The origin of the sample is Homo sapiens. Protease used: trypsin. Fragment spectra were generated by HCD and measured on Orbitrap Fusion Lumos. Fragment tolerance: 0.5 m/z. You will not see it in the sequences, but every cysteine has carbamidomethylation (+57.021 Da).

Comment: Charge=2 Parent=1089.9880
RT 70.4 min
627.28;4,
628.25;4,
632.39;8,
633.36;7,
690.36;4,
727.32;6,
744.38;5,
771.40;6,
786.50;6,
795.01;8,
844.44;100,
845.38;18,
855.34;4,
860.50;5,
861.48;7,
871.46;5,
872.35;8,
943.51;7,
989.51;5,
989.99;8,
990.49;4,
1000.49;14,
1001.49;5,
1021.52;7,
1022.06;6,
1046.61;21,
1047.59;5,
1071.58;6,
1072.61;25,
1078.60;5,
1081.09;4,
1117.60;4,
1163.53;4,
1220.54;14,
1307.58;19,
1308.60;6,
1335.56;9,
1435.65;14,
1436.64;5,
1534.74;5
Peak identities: 627.28 = b6-H2O | 690.36 = y5 | 727.32 = b7-NH3 | 744.38 = b7 | 844.44 = y7 | 845.38 = y7 iso1 | 855.34 = b9-NH3 | 872.35 = b9 | 943.51 = y8 | 989.99 = y19++ | 1000.49 = y9 | 1001.49 = y9 iso1 | 1081.09 = p-H2O++ | 1163.53 = y10 | 1220.54 = y11 | 1307.58 = y12 | 1308.60 = y12 iso1 | 1335.56 = b14 | 1435.65 = y14 | 1436.64 = y14 iso1 | 1534.74 = y15
Peptide: AENNSEVGASGYGVPGPTW(ox)DR - 0.65; something unlisted - 0.35
Observed mass: 2177.961 Da